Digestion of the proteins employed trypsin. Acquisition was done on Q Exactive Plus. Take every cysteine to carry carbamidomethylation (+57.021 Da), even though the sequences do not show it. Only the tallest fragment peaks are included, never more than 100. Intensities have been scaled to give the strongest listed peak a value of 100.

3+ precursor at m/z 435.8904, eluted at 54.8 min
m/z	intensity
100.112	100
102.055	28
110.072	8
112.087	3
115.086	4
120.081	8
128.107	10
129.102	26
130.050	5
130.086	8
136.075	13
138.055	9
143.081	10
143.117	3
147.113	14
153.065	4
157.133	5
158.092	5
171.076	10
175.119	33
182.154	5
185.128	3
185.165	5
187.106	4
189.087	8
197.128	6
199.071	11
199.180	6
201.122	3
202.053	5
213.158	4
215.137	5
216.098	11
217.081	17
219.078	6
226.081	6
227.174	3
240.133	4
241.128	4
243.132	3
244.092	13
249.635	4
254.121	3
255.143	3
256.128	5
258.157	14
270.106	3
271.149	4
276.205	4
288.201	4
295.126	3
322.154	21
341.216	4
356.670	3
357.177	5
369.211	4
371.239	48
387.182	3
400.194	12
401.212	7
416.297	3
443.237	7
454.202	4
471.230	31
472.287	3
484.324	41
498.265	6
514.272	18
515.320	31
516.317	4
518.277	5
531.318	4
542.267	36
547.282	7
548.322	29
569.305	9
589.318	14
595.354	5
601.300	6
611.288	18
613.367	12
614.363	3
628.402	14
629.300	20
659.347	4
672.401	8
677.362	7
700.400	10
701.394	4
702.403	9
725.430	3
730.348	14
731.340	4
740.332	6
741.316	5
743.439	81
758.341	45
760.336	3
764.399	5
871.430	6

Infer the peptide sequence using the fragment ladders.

Taking the precursor at m/z 435.8904 with its charge of 3+, we get a neutral mass of 1304.649 Da.

y ladder, starting at 19.018 for water plus a proton, read from the C-terminus:
y1 175.119: +156.101 = R
y2 322.154: +147.035 = M(+15.99)
y4 548.322: +226.168 = possibly L/I + L/I
y5 677.362: +129.040 = E
y6 764.399: +87.037 = S
Subtracting the last y ion from MH+: 541.26 = a gap, left open

The b series goes from the N-terminus, and its starting value is a proton (1.007):
b2 271.149: +270.142 = tentatively N + R, order unknown
b3 400.194: +129.045 = E
b4 471.230: +71.036 = A
b5 542.267: +71.037 = A
b6 629.300: +87.033 = S
b7 758.341: +129.041 = E
b8 871.430: +113.089 = L/I
Step from the final b ion to the whole peptide (MH+ - H2O): 416.22 = a gap, left open

Joining the ladders at b 871.430 and y 322.154: 113.08 = L/I

These steps get as far as {270.142}EAASELLM[Oxidation]R, leaving the gaps open. I and L are not distinguished.

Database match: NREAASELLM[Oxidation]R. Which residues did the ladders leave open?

Gap 270.142 -> NR (270.144)
Whole peptide: calculated 1304.651 Da, measured 1304.649.

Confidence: very strong
Identified fragments:
immonium E 102.055
immonium R-NH3 112.087
y2-NH3 2+ 153.065
y1-NH3 158.092
y1 175.119
b2-NH3 254.121
y2-CH4SO 258.157
b2 271.149
y2 322.154
y3-CH4SO 371.239
b3 400.194
a4 443.237
b4-NH3 454.202
b4 471.230
y4-CH4SO 484.324
a5 514.272
b5 542.267
y4 548.322
a6 601.300
b6-H2O 611.288
y5-CH4SO 613.367
b6 629.300
y5-H2O 659.347
y5 677.362
y6-CH4SO 700.400
a7 730.348
b7-H2O 740.332
b7-NH3 741.316
b7 758.341
y6 764.399
b8 871.430